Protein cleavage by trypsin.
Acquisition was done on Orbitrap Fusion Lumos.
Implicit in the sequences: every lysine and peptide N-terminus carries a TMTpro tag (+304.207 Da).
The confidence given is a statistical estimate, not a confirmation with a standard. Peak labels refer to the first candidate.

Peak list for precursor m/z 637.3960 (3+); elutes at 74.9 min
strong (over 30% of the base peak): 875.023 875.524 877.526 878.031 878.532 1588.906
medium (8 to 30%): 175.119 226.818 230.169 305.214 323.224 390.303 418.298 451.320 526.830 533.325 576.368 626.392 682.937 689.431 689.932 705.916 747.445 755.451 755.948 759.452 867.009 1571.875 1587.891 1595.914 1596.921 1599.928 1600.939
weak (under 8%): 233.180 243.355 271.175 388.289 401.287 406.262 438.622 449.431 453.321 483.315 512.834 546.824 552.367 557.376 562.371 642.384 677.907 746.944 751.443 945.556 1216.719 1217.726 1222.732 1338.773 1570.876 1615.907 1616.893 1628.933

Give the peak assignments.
{"175.119": "y1", "401.287": "y3", "557.376": "y5", "759.452": "y7", "945.556": "y9", "689.431": "y10^2+", "746.944": "y11^2+", "418.298": "b1", "533.325": "b2", "483.315": "b3^2+", "526.830": "b4^2+", "576.368": "b5^2+", "705.916": "b8^2+", "755.451": "b9^2+", "271.175": "y2-NH3", "390.303": "a1", "305.214": "intact tag", "689.932": "y10^2+ 13C", "747.445": "y11^2+ 13C", "755.948": "b9^2+ 13C"}

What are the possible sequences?
IDKSVMAGVIIR (99%)

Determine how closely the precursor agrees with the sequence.
-0.9 ppm, based on a calculated m/z of 637.3966.

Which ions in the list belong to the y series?
y1, y3, y5, y7, y9, y10 and y11.